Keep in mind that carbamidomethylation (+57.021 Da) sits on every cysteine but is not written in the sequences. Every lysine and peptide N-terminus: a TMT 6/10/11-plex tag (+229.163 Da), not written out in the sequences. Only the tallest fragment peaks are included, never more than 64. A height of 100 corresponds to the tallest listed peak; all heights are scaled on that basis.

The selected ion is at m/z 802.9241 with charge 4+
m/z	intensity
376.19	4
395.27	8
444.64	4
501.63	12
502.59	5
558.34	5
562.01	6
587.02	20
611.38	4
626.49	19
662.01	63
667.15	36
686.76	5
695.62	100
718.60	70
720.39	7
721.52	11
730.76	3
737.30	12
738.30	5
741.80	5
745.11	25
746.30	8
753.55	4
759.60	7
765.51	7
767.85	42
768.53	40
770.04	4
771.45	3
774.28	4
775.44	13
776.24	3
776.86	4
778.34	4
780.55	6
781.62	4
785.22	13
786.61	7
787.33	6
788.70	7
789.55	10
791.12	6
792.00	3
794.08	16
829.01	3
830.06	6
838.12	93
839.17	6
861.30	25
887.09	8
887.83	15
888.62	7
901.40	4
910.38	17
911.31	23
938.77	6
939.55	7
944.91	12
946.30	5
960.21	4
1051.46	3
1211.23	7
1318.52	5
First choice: VLGMEEYAEALVGEVGCGLNVEQRK, 99%
Modified residues: only the fixed ones | Elemental formula: C133[13C]8H232N34[15N]2O44S2 | Calculated mass: 3207.6674 Da | Error: -0.0 ppm | Bonds covered: 11 of 24 | Taxon: Saccharomyces cerevisiae | Observed mass: 3207.667 Da | Residues whose order the peaks leave open: V1-Y7, A8-E9, G13-E14, G18-V21, E22-R24
Ions assigned:
376.19  y1
789.55  y4
587.02  y8++
667.15  y9++
695.62  y10++
745.11  y11++
838.12  y13++
887.83  y14++
1051.46  b7
626.49  b9++
662.01  b10++
718.60  b11++
767.85  b12++
861.30  b14++
910.38  b15++
771.45  y4-H2O

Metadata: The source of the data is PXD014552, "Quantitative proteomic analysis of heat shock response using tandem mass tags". Sample origin: Saccharomyces cerevisiae. The fragment scans are low resolution (about ±0.5 m/z).